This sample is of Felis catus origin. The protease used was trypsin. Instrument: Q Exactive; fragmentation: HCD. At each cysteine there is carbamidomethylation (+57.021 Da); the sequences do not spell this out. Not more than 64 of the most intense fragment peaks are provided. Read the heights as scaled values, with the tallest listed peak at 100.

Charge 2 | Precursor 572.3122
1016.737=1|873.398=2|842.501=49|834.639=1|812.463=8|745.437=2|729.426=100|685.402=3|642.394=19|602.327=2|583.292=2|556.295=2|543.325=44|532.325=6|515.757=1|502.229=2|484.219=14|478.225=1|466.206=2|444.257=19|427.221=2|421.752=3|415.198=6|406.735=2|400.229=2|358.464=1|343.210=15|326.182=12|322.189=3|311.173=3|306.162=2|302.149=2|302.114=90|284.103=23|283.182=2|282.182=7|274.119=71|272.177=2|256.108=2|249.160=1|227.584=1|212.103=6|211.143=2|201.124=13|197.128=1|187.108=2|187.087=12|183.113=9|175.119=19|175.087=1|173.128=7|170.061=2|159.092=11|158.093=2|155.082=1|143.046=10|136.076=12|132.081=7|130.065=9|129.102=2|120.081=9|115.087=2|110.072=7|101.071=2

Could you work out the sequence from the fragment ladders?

Taking the precursor at m/z 572.3122 with its charge of 2+, we get a neutral mass of 1142.610 Da.

Start at 19.018 (water plus a proton) and follow the y series from the C-terminus:
y1 175.119: +156.101 = R
y3 343.210: +168.091 = a gap that fits A + P (order open)
y4 444.257: +101.047 = T
y5 543.325: +99.068 = V
y6 642.394: +99.069 = V
y7 729.426: +87.032 = S
Last y -> MH+ (whole peptide): 414.19 = a gap that this step does not resolve

b ladder, starting at 1.007 for a proton, read from the N-terminus:
b2 302.114: +301.107 = a gap that fits D + W (order open)
b3 415.198: +113.084 = L/I
b4 502.229: +87.031 = S

Partial sequence: <gap 301.107>LSVVT<gap 168.091>R. Any L could be I.

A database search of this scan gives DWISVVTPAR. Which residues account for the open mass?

Gap 301.107 -> DW (301.106)
Gap 168.091 -> PA (168.090)
The whole peptide comes to 1142.608 Da, against 1142.610 measured.

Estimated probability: 99%
Assigned peaks:
* 729.43 = y7
* 302.11 = b2
* 274.12 = a2
* 543.33 = y5
* 284.10 = b2-H2O
* 444.26 = y4
* 642.39 = y6
* 175.12 = y1
* 343.21 = y3
* 484.22 = b4-H2O
* 201.12 = internal-IS
* 326.18 = y3-NH3
* 159.09 = W immonium
* 183.11 = internal-IS-H2O
* 173.13 = internal-IS-CO
* 415.20 = b3
* 158.09 = y1-NH3
* 502.23 = b4
* 187.11 = internal-SV
* 583.29 = b5-H2O